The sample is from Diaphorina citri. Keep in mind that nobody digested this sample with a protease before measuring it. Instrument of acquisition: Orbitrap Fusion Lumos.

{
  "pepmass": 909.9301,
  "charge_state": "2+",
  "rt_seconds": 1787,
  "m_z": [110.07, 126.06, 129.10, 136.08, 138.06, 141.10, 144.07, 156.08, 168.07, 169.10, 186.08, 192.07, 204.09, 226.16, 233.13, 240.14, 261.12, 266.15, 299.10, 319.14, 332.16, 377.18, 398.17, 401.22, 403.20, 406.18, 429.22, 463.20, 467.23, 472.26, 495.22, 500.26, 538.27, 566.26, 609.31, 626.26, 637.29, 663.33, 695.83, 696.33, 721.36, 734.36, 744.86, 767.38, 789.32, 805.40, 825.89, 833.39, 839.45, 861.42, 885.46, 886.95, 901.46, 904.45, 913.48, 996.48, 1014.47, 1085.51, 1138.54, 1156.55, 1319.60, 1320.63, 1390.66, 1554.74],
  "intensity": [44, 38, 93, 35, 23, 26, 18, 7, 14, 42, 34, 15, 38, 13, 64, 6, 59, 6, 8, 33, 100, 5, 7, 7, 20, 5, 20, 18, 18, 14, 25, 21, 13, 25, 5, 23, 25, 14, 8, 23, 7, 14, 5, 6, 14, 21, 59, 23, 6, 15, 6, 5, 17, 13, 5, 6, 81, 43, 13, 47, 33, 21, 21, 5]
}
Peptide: PAPYAYAAPKYYGSHY (0.99)
Modified residues: none | Chemical formula: C89H115N19O23 | Mass error: +2.4 ppm | Intensity explained: 67% | Bond coverage: 13 of 15 | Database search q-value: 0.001 | Measured neutral mass: 1817.846 Da
Peak assignments: 110.07: H immonium, 136.08: Y immonium, 141.10: a2, 169.10: b2, 226.16: int(PK), 233.13: int(PY-28), 240.14: int(AAP), 261.12: int(PY), 266.15: b3, 319.14: y2, 332.16: int(APY), 377.18: int(AYAA), 401.22: a4, 403.20: int(APYA), 406.18: y3, 429.22: b4, 463.20: y4, 472.26: a5, 495.22: int(PYAY), 500.26: b5, 566.26: int(PYAYA), 609.31: int(PKYYG), 626.26: y5, 663.33: b6, 695.83: y12^2+, 734.36: b7, 789.32: y6, 805.40: b8, 825.89: y14^2+, 861.42: y15^2+, 996.48: y8-18, 1014.47: y8, 1085.51: y9, 1138.54: y10-18, 1156.55: y10, 1319.60: y11, 1390.66: y12